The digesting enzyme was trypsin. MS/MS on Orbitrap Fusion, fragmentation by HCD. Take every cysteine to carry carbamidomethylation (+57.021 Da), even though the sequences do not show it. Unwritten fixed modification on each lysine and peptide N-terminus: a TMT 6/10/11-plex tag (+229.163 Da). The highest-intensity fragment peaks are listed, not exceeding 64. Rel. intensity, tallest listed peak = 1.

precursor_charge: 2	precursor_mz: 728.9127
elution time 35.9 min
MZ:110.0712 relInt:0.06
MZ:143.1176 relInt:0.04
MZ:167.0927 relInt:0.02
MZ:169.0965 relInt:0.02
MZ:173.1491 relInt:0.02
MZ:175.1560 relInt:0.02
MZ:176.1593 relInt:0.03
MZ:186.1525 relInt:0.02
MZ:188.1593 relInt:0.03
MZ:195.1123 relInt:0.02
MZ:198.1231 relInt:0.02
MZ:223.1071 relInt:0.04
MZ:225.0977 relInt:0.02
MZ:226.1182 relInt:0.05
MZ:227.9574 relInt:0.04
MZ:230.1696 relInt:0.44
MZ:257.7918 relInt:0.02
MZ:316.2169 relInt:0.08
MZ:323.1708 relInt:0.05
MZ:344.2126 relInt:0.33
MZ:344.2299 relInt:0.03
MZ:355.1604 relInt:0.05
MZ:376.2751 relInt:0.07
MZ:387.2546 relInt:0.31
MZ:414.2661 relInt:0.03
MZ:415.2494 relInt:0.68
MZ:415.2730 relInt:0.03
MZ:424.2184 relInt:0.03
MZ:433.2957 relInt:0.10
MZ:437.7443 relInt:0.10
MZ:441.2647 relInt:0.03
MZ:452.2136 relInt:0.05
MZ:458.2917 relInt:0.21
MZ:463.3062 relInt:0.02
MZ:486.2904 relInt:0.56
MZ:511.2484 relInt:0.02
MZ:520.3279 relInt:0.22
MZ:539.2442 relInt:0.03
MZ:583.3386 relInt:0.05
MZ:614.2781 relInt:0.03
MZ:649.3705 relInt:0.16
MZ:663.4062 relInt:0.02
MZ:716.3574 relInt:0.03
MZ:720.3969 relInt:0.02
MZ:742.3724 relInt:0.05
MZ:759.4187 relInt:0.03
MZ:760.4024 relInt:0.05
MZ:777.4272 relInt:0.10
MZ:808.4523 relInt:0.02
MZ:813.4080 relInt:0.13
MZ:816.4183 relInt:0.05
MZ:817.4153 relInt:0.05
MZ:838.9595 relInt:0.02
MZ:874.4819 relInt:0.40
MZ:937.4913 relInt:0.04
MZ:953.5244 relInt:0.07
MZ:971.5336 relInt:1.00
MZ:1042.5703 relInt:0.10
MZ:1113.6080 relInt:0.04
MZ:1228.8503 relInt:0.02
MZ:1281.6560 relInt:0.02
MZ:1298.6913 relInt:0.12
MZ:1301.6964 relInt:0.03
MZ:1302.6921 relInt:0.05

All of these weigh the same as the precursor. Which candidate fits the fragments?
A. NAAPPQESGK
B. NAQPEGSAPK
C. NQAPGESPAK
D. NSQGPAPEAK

It's A: NAAPPQESGK.

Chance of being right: 99%
Peak labels:
* 971.5336 = y7
* 415.2494 = b2
* 486.2904 = b3
* 230.1696 = tag ion
* 874.4819 = y6
* 344.2126 = b1
* 387.2546 = a2
* 520.3279 = y3
* 458.2917 = a3
* 649.3705 = y4
* 433.2957 = y2
* 1042.5703 = y8
* 777.4272 = y5
* 437.7443 = y6^2
* 316.2169 = a1
* 376.2751 = y1
* 953.5244 = y7-18
* 452.2136 = int(PPQE)
* 760.4024 = y5-17
* 355.1604 = int(PQE)
* 226.1182 = int(PQ)
* 583.3386 = b4
* 323.1708 = int(PPQ)
* 937.4913 = b7
* 1113.6080 = y9
* 539.2442 = int(PPQES)
* 759.4187 = y5-18
* 808.4523 = b6
* 198.1231 = int(PQ-28)
* 720.3969 = p-17^2
* 195.1123 = int(PP)
* 169.0965 = int(AP)